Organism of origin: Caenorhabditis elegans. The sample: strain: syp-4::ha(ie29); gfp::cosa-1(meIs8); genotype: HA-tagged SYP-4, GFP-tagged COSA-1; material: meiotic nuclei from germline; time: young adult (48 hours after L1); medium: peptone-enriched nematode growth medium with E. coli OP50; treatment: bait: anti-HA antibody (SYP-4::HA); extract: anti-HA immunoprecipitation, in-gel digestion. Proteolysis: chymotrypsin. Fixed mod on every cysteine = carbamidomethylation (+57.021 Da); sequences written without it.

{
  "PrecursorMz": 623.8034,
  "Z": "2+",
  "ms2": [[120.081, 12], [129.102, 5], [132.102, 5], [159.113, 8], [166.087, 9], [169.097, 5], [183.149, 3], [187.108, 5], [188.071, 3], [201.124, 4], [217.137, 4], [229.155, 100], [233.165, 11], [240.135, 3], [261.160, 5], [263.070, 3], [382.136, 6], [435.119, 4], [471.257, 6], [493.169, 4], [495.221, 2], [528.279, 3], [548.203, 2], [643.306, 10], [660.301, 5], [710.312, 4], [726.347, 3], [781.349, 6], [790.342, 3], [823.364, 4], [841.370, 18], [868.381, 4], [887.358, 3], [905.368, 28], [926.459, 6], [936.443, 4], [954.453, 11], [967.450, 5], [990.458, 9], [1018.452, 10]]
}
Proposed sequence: KDGGLGDM(ox)DIPL (prob. 0.99)
Modified residues: oxidation on M8
Precursor mass error: +0.9 ppm
Backbone bonds with an ion: 7 of 11
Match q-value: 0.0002
From protein: Probable peroxiredoxin prdx-3 (prdx-3, Q21824)
Organism: Caenorhabditis elegans
Neutral mass: 1245.592 Da
Assignments: y1 132.102 | y2 229.155 | b5 471.257 | b6 528.279 | b7 643.306 | b8 790.342 | b9 905.368 | b10 1018.452 | b8-64 726.347 | b9-64 841.370 | b9-18 887.358 | b10-64 954.453 | a10 990.458 | DM(ox) internal 263.070 | GDM(ox)D internal 435.119